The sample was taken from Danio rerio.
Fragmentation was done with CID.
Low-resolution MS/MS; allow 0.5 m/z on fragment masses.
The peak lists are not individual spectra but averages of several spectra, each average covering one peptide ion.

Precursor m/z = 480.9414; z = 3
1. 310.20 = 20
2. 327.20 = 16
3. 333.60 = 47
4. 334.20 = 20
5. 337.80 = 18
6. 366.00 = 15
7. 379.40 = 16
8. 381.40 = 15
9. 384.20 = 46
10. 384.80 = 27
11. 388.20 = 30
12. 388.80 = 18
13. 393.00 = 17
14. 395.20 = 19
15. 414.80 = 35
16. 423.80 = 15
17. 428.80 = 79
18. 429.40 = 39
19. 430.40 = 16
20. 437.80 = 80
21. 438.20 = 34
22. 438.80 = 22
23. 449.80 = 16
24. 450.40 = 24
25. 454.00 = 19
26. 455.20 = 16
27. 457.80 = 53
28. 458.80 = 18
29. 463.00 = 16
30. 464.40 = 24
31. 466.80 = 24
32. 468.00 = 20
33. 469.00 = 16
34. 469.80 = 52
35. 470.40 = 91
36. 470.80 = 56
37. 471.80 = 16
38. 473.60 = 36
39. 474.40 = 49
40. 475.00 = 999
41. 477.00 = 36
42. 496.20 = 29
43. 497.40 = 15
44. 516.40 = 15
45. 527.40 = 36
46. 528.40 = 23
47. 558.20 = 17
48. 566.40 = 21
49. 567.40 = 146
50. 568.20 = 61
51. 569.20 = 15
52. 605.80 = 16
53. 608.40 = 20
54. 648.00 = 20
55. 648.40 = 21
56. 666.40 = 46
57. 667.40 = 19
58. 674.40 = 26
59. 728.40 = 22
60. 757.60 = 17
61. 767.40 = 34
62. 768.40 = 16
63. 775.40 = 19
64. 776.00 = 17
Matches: {"KVVTVFTVADAYK": "99%"}
PTMs: none | Elemental formula: C68H109N15O19 | Calculated mass: 1439.8024 Da | Intensity explained: 54% | Order taken from the database: K1-V5, D10-A11, Y12-K13
Peak identities: precursor-H2O 3+ 475.00; y5 567.40; b8 2+ 437.80; y8 2+ 457.80; y6 666.40; y7 2+ 384.20; b5 527.40; y7 767.40; y4 496.20; b6 674.40; b11 2+ 566.40; y6 M+1 667.40; y7 M+1 768.40